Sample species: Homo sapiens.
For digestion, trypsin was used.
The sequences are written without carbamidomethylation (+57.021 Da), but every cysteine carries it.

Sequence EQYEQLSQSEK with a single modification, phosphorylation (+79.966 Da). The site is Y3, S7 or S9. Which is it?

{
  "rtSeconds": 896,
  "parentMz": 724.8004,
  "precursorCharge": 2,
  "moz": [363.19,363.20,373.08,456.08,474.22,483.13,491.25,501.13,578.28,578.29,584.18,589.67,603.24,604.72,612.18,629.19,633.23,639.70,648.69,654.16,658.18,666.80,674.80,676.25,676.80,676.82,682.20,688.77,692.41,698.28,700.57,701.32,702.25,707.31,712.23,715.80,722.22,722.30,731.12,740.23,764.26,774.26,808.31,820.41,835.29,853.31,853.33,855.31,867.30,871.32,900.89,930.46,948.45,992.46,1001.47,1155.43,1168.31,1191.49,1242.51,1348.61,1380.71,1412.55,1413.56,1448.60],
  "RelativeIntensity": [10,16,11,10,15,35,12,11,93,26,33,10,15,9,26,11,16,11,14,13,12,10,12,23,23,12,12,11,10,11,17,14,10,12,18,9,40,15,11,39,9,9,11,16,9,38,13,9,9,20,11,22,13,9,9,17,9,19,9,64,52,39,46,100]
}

y5 at 578.28, b6 at 871.32 and y8 at 948.45 can be explained by Y3 but not by S7. Judged by y5 at 578.28, b6 at 871.32 and y8 at 948.45, the fit is to Y3 and not to S9. So it is Y3: EQY[Phospho]EQLSQSEK.

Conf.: confident
Peaks accounted for: precursor = 1448.60, y5 = 578.28, b5-H2O = 740.23, b6-H2O = 853.31, b3-H2O = 483.13, b4-H2O = 612.18, y8-H2O = 930.46, b6 = 871.32, y9 = 1191.49, b9-H2O = 1155.43, y4-NH3 = 474.22, y8 = 948.45, y4 = 491.25, b3 = 501.13, y3 = 363.19, precursor-H2O^2 = 715.80